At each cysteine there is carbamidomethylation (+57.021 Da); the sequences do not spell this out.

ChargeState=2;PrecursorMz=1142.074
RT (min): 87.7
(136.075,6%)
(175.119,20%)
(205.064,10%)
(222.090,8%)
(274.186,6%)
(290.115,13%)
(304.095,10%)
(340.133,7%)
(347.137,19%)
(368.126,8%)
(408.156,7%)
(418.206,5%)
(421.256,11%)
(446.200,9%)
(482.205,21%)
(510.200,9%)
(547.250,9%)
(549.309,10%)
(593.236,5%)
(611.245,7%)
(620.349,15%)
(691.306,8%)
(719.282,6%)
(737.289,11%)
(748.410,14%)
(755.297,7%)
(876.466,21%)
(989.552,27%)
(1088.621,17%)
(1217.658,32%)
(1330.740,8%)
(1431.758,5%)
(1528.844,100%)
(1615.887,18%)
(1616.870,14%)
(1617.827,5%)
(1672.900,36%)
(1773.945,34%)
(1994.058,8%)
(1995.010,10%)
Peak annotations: y1 +R at 175.12, y2 +V at 274.19, y3 +F at 421.26, y4 +Q at 549.31, y5 +A at 620.35, y6 +Q at 748.41, y7 +Q at 876.47, y8 +L at 989.55, y9 +V at 1088.62, y10 +E at 1217.66, y11 +I at 1330.74, y13 +PT at 1528.84, y14 +S at 1615.89, y15 +G at 1672.90, y16 +T at 1773.95, b3 +AAM(ox) at 290.12, b4 +G at 347.14, b5 +Y at 510.20, b6 +T at 611.25, b8 +GS at 755.30, b5-CH4SO at 446.20, b6-CH4SO at 547.25, b6-H2O at 593.24, b8-CH4SO at 691.31, b8-H2O at 737.29, a5 at 482.21, int M(ox)G at 205.06, int M(ox)GY at 368.13, Y immonium at 136.08
Putative peptide: AAM(ox)GYTGSPTIEVLQQAQFVR
ID confidence: 99%
PTMs: oxidation on M3
Calculated monoisotopic mass: 2282.1365 Da
Explained intensity: 86%
Stretches of unproven order: A1-M3, P9-T10

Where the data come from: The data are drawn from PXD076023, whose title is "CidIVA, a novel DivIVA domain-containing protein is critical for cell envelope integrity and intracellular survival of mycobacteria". Sample details: organism: Mycobacterium smegmatis; material: cell lysate immunoprecipitate; treatment: anti-FLAG pull-down; time: 12 h growth. Digestion: trypsin. Mass spectrometer orbitrap, fragmentation HCD.